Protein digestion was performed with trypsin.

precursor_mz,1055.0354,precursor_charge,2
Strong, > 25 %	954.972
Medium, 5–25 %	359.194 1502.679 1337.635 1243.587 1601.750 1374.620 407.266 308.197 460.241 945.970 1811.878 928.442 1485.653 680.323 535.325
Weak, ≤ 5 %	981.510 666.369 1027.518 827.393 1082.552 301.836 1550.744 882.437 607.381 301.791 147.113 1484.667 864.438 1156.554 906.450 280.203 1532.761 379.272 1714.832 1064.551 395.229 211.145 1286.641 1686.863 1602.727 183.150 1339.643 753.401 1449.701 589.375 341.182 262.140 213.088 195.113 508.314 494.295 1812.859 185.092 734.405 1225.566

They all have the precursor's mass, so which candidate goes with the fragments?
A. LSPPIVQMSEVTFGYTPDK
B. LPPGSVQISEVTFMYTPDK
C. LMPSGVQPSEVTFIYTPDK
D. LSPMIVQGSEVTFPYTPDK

LSPPIVQMSEVTFGYTPDK, option A. Ion matches (b and y): 21 for A, 6 for B, 4 for C and 7 for D.

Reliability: very strong, 99%
Fragment ions: 147.113 [y1], 183.150 [internal PI-CO], 185.092 [internal SP], 195.113 [internal PP], 211.145 [internal PI], 213.088 [internal PD], 262.140 [y2], 308.197 [internal PPI], 341.182 [y3-H2O], 359.194 [y3], 395.229 [b4], 407.266 [internal PPIV], 460.241 [y4], 508.314 [b5], 535.325 [internal PPIVQ], 589.375 [b6-H2O], 607.381 [b6], 666.369 [internal PPIVQM], 680.323 [y6], 827.393 [y7], 906.450 [y16^2], 928.442 [y8], 945.970 [y17-H2O^2], 954.972 [y17^2], 1027.518 [y9], 1064.551 [b10-H2O], 1082.552 [b10], 1156.554 [y10], 1225.566 [y11-H2O], 1243.587 [y11], 1374.620 [y12], 1484.667 [y13-H2O], 1485.653 [y13-NH3], 1502.679 [y13], 1601.750 [y14], 1714.832 [y15], 1811.878 [y16]